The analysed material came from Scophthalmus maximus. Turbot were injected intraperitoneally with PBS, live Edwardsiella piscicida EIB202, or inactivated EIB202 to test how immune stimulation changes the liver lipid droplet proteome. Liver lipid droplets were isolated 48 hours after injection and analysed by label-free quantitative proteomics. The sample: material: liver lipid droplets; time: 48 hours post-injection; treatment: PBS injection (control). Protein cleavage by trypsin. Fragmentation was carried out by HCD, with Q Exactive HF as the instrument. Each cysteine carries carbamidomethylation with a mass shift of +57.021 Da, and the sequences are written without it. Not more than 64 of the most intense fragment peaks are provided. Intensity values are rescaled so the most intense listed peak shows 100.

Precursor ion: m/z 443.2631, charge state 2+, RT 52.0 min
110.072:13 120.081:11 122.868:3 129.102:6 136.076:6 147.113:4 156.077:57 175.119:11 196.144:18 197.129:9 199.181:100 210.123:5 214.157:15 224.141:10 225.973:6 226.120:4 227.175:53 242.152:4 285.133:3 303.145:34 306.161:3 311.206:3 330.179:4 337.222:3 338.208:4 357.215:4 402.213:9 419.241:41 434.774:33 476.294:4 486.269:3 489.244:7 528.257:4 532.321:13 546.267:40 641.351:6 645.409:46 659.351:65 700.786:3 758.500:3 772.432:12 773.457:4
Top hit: LLIGSVFH (confident, 99%)
Modified residues: none
Elemental formula: C43H68N10O10
Calculated mass: 884.5120 Da
Bonds covered: 7 of 7
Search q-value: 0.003
Measured neutral mass: 884.512 Da
Termini: one end was not made by the enzyme
Fragment assignments:
110.072 13 H immonium
120.081 11 F immonium
122.868 3 unknown
129.102 6 unknown
136.076 6 unknown
147.113 4 unknown
156.077 57 y_1
175.119 11 unknown
196.144 18 unknown
197.129 9 unknown
199.181 100 a_2
210.123 5 unknown
214.157 15 unknown
224.141 10 unknown
225.973 6 unknown
226.120 4 unknown
227.175 53 b_2
242.152 4 unknown
285.133 3 y_2-H2O
303.145 34 y_2
306.161 3 unknown
311.206 3 unknown
330.179 4 y_6²⁺
337.222 3 unknown
338.208 4 unknown
357.215 4 internal-IGSV
402.213 9 y_3
419.241 41 unknown
434.774 33 unknown
476.294 4 unknown
486.269 3 unknown
489.244 7 y_4
528.257 4 y_5-H2O
532.321 13 unknown
546.267 40 y_5
641.351 6 unknown
645.409 46 unknown
659.351 65 y_6
700.786 3 unknown
758.500 3 unknown
772.432 12 y_7
773.457 4 unknown